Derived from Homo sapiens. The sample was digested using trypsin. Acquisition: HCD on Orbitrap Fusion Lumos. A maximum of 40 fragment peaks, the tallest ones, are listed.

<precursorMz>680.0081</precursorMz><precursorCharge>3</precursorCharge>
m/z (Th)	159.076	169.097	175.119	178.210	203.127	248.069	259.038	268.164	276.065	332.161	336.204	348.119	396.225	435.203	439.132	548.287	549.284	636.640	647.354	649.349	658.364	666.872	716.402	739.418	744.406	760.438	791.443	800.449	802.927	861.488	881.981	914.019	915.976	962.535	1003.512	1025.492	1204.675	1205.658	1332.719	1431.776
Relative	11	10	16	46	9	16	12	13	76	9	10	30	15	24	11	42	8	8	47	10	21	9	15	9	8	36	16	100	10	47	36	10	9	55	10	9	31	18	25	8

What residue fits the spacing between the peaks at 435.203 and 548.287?
The gap comes to 113.084. The residue that fits is leucine or isoleucine (L/I), residue mass 113.084.

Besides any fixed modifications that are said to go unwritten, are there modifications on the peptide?
Yes, the following: carbamidomethylation on C2 and a diglycine remnant of ubiquitin on K8.

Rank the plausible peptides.
1. DC[Carbamidomethyl]YPAVQK[GG]TTLVIMER, probability 0.99

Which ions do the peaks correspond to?
ion	m/z
int PA	169.097
y1	175.119
a2	248.069
int PAV	268.164
b2	276.065
int YPA	332.161
int PAVQ	396.225
y3	435.203
b3	439.132
y4	548.287
y5	647.354
y10++	666.872
y11++	716.402
y6	760.438
y13-H2O++	791.443
y13++	800.449
y7	861.488
y14++	881.981
y8	962.535
y9	1204.675

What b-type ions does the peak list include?
b2 and b3.

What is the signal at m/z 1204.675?
m/z 1204.675 represents y9, namely the last 9 residues (KTTLVIMER), charge 1+.

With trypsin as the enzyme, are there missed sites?
Zero.

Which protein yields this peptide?
Importin subunit beta-1 (KPNB1, Q14974), residues 542 to 557.